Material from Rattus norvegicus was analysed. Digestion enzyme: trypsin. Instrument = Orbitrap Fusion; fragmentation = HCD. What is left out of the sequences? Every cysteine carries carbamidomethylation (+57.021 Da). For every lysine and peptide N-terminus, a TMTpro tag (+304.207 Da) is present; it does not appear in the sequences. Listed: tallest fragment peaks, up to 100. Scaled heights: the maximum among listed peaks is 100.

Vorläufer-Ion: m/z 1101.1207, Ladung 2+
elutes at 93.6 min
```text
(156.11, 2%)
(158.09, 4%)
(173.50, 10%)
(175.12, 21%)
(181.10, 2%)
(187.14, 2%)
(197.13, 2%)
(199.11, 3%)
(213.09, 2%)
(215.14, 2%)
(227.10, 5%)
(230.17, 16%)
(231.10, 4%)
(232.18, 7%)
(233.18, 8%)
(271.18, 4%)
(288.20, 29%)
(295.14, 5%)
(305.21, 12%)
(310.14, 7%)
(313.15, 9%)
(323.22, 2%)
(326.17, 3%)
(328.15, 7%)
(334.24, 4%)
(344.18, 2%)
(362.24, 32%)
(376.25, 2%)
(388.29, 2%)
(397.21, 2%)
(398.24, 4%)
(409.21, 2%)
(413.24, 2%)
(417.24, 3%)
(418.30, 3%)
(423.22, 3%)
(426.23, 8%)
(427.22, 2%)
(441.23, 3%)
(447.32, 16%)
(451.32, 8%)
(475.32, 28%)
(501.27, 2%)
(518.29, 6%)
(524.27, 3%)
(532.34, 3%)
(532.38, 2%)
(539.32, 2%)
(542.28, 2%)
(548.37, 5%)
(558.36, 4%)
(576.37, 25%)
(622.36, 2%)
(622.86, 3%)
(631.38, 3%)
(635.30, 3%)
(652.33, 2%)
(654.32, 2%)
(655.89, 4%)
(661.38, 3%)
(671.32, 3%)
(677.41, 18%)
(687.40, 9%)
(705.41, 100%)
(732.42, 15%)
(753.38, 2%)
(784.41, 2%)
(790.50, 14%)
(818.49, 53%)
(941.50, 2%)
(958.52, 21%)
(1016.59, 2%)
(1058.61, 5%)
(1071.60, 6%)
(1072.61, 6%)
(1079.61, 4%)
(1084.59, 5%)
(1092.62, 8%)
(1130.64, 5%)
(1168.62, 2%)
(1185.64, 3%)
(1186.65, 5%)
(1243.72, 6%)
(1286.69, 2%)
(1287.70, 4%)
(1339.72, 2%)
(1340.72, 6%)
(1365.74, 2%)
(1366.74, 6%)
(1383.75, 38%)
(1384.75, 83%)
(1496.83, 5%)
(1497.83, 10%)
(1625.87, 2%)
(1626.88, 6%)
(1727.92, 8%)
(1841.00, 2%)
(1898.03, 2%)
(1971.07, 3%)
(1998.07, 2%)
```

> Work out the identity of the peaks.
ion	m/z
y1	175.12
y2	288.20
y3	417.24
y4	518.29
y5	631.38
y6	732.42
y8	958.52
y9	1071.60
y10	1185.64
y11	1286.69
y12	1383.75
y13	1496.83
y14	1625.87
b1	362.24
b2	475.32
b3	576.37
b4	705.41
b5	818.49
b7	1016.59
b8	1130.64
b9	1243.72
y1-17	158.09
y2-17	271.18
y4-17	501.27
y8-17	941.50
y10-17	1168.62
y12-18	1365.74
b3-18	558.36
b4-18	687.40
a1	334.24
a2	447.32
a3	548.37
a4	677.41
a5	790.50
prec-17^2+	1092.62
internal PT-18	181.10
internal LT-28	187.14
internal LT-18	197.13
internal PT	199.11
internal TE-18	213.09
internal LT	215.14
internal PE	227.10
internal TE	231.10
internal PTN-18	295.14
internal PET-18	310.14
internal PTN	313.15
internal LTE-18	326.17
internal PET	328.15
internal LTE	344.18
internal IPTN	426.23
internal TEIP	441.23
internal PETIT	542.28
internal PTNLPE	652.33
internal PETITE	671.32
cleaved tag	305.21
y9 13C	1072.61

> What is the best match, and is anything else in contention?
GLTEIPTNLPETITEIR [near certain, 99%]

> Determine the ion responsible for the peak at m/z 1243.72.
At m/z 1243.72 the ion is b9, which denotes the first 9 residues (GLTEIPTNL), charge 1+.

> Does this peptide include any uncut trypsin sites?
Count: 0.